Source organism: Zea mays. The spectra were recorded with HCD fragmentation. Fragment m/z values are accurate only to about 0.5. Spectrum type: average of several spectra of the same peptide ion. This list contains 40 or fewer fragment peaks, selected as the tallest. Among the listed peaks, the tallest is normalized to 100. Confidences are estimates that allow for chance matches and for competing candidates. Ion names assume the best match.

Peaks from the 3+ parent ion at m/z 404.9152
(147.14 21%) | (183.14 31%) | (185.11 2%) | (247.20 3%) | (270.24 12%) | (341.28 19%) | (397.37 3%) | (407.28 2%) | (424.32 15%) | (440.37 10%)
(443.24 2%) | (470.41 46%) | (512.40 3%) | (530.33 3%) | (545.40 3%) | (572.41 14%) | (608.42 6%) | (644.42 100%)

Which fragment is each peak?
147.14 y1, 270.24 b2, 341.28 b3, 424.32 b4-H2O, 470.41 y4, 512.40 b5-NH3, 644.42 b6

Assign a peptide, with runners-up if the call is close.
RIATSDVPLLK 0.99

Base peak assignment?
m/z 644.42 is labelled b6, which refers to the first 6 residues (RIATSD), charge 1+.

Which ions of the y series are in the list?
y1 and y4.

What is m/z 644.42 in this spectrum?
m/z 644.42: b6, the first 6 residues (RIATSD), charge 1+.

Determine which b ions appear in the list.
b2, b3 and b6.